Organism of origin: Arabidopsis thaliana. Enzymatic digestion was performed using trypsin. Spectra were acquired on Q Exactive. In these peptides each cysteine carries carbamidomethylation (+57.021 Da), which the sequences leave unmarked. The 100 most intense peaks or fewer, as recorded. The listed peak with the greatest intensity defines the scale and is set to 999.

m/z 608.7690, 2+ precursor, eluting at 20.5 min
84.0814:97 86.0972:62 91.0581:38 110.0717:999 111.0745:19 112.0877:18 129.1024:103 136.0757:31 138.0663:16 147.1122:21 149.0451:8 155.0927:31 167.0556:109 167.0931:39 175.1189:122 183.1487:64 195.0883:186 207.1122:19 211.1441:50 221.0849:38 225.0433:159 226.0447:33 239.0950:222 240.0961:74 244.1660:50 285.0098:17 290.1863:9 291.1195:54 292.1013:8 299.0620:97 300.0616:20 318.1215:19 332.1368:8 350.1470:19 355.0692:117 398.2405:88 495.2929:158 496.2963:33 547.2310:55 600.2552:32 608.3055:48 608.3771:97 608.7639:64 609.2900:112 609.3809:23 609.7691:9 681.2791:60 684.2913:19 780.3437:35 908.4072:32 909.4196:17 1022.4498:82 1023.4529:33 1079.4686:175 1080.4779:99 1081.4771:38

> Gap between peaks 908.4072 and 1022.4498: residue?
The observed gap, 114.0426, agrees with the residue mass of asparagine (N), 114.0429.

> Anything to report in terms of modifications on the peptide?
No reportable modification.

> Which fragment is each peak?
110.0717 imm. H, 111.0745 imm. H 13C, 112.0877 imm. R-NH3, 167.0931 a2, 175.1189 y1, 195.0883 b2, 291.1195 b3-H2O, 292.1013 b3-NH3, 318.1215 y2-NH3, 332.1368 y5-H2O 2+, 600.2552 prec-NH3 2+, 681.2791 y5, 780.3437 y6, 908.4072 y7, 1022.4498 y8, 1023.4529 y8 13C, 1079.4686 y9, 1080.4779 y9 13C, 1081.4771 y9 13C2

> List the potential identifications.
1. HGNQVCSVCR (0.99)

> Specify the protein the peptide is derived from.
Uncharacterized TPR repeat-containing protein At2g32450 (At2g32450, Q8S8L9), residues 726 to 735 (not unique: other genes encoding it, 5).